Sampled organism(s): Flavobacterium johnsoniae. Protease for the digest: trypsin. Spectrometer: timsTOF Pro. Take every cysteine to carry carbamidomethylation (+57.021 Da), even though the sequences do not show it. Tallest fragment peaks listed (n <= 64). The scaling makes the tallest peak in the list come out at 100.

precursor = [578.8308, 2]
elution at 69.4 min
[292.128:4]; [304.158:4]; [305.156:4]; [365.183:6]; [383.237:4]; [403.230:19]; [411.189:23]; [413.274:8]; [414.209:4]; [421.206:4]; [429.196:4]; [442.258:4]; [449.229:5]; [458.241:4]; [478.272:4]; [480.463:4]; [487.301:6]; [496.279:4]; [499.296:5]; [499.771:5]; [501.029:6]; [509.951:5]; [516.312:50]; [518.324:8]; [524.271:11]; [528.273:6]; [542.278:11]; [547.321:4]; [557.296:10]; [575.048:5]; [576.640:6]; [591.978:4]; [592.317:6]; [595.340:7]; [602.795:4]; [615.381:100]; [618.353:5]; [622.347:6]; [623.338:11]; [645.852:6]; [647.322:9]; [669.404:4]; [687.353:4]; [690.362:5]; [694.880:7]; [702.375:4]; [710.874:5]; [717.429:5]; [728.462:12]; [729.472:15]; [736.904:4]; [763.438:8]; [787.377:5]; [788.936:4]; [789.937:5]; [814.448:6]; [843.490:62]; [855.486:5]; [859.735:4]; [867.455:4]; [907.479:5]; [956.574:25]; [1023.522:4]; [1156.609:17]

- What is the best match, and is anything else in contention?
  EALDLVLVER (0.99)

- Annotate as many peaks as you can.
  - 304.158: y2
- 403.230: y3
- 411.189: b4-H2O
- 429.196: b4
- 516.312: y4
- 524.271: b5-H2O
- 542.278: b5
- 615.381: y5
- 623.338: b6-H2O
- 728.462: y6
- 843.490: y7
- 956.574: y8

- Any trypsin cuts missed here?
  None present.

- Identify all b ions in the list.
  b4 and b5.

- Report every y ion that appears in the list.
  y2, y3, y4, y5, y6, y7 and y8.

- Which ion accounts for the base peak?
  At m/z 615.381 the ion is y5, which denotes the last 5 residues (VLVER), charge 1+.